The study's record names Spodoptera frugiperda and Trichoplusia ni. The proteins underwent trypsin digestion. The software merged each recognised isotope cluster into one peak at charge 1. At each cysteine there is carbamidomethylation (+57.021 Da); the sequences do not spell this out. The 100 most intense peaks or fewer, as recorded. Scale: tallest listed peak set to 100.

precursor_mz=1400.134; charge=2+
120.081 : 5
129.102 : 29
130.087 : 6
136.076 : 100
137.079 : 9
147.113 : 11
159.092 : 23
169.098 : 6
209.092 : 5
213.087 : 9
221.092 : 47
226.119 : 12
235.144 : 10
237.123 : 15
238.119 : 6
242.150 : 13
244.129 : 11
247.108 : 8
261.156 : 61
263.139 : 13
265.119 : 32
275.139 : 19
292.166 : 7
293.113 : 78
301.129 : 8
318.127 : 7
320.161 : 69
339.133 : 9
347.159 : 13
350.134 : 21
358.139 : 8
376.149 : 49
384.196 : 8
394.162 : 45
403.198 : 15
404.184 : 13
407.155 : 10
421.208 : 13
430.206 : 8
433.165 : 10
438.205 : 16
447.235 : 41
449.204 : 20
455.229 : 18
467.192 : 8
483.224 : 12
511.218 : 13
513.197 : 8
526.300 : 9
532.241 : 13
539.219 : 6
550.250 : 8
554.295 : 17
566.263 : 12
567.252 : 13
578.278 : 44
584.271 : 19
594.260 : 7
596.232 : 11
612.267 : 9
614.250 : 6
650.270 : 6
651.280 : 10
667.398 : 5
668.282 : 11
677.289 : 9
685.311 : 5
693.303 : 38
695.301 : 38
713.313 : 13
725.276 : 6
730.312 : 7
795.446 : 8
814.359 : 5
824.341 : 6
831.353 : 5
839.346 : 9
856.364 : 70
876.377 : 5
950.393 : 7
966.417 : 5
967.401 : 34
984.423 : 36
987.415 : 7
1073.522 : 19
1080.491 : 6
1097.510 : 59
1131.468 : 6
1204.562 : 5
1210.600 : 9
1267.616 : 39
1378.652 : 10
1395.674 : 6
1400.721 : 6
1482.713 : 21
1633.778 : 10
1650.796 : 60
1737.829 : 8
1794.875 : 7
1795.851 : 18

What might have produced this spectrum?
1. YGVYETYEGSPASQGILQYDMWNK (99%)

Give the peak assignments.
129.102  y1-H2O
130.087  y1-NH3
136.076  immonium Y
137.079  immonium Y isotope
147.113  y1
159.092  immonium W
169.098  int PA
221.092  b2
235.144  int VY-CO
237.123  int TY-CO
242.150  int LQ
244.129  y2-NH3
247.108  int TY-H2O
261.156  y2
263.139  int VY
265.119  int TY
292.166  a3
293.113  int YE
301.129  int WN
318.127  int MW
320.161  b3
350.134  int YEG
376.149  int YET-H2O
394.162  int YET
407.155  int QYD
430.206  y3-NH3
447.235  y3
449.204  int GVYE
455.229  a4
483.224  b4
554.295  int PASQGI
578.278  y4
584.271  a5
594.260  b5-H2O
612.267  b5
693.303  y5
695.301  b6-H2O
713.313  b6
839.346  y6-NH3
856.364  y6
876.377  b7
966.417  y7-H2O
967.401  y7-NH3
984.423  y7
987.415  b8-H2O
1080.491  y8-NH3
1097.510  y8
1131.468  b10-H2O
1210.600  y9
1267.616  y10
1378.652  y11-NH3
1395.674  y11
1482.713  y12
1633.778  y14-NH3
1650.796  y14
1737.829  y15

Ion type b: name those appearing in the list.
b2, b3, b4, b5, b6 and b7.

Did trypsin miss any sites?
Zero missed sites.